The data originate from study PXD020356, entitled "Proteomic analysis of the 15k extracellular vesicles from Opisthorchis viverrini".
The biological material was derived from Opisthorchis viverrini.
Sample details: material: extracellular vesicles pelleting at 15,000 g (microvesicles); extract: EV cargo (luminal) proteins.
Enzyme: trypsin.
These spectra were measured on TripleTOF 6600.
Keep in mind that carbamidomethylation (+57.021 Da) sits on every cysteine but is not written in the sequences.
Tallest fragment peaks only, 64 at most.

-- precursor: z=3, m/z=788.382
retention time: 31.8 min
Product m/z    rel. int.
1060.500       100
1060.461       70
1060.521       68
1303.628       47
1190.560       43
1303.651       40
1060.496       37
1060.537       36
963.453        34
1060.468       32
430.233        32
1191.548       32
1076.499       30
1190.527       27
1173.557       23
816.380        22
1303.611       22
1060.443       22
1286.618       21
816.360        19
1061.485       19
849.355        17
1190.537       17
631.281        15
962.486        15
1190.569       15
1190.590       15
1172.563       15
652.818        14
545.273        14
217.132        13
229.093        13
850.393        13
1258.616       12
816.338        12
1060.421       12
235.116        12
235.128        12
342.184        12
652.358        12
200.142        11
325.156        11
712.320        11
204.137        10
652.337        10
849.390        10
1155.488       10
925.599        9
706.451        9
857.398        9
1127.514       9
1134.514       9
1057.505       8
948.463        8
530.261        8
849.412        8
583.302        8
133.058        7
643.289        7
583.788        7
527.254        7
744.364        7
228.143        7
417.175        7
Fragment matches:
ion	m/z
y2	204.137
b2	235.116
y4	430.233
y5-H2O	527.254
b10-NH3(2+)	530.261
b12(2+)	652.337
y8	816.380
b8	849.390
b9	962.486
y9	963.453
y10	1060.496
b10	1076.499
b11-H2O	1172.563
y11	1173.557
b11	1190.560
b12-NH3	1286.618
b12	1303.651
Proposed peptides:
* HPPPTFGDLNNLPFGDVDPEGK (confidence 90%)
Chemical formula: C107H155N27O34
Theoretical neutral mass: 2362.1230 Da
Backbone bonds with an ion: 10 of 21
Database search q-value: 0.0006
Measured neutral mass: 2362.124 Da
Stretches of unproven order: H1-P2, P3-D8, G15-D18, P19-E20, G21-K22